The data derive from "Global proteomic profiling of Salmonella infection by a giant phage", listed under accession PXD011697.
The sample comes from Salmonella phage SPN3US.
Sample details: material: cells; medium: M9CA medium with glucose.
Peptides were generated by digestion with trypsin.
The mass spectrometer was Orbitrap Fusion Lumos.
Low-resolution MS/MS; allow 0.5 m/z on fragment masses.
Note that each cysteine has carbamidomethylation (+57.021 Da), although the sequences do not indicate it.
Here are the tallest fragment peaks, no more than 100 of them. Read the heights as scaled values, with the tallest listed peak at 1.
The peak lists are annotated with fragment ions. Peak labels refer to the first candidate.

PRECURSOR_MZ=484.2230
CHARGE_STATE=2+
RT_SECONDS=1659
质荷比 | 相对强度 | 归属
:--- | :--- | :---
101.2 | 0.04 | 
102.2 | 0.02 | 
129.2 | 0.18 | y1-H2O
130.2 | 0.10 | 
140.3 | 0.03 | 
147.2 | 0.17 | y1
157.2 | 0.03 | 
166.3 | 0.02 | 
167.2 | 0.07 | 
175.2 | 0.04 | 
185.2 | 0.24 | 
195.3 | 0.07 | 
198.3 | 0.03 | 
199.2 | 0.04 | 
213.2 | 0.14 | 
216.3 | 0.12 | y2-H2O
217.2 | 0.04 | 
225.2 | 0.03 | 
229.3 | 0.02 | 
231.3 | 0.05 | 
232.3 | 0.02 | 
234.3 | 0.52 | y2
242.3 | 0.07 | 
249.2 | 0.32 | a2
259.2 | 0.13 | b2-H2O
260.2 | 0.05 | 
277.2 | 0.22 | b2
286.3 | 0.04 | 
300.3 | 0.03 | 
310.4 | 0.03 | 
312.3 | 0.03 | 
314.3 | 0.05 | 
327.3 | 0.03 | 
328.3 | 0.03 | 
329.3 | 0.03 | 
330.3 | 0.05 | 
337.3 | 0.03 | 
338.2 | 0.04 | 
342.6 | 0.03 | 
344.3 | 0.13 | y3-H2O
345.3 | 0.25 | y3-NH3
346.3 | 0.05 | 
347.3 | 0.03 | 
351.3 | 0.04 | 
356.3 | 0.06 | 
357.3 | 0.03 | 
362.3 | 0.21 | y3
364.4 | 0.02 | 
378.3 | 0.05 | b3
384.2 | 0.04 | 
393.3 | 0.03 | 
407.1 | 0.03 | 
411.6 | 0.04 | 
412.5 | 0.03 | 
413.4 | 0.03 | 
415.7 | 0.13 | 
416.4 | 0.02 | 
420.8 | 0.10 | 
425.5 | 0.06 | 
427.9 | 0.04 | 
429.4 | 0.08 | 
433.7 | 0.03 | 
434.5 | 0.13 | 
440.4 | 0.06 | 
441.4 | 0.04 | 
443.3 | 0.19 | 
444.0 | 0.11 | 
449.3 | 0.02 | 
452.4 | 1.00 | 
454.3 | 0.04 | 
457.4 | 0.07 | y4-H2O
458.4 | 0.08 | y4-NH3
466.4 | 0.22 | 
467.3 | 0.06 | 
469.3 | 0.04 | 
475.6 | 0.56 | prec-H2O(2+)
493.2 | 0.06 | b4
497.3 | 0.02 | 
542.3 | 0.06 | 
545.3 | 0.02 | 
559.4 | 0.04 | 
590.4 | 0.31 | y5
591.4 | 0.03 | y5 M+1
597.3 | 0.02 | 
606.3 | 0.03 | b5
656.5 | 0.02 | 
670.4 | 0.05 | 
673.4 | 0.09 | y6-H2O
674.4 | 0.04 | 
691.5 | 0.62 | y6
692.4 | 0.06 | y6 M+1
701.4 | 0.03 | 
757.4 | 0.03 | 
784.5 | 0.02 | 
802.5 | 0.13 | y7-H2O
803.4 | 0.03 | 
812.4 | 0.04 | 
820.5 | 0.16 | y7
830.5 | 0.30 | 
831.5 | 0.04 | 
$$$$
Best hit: M(ox)ETDLQSK
Chance of being right: 0.99
Formula: C38H66N10O17S; Intensity explained: 47%; Cleavages seen: 7 of 7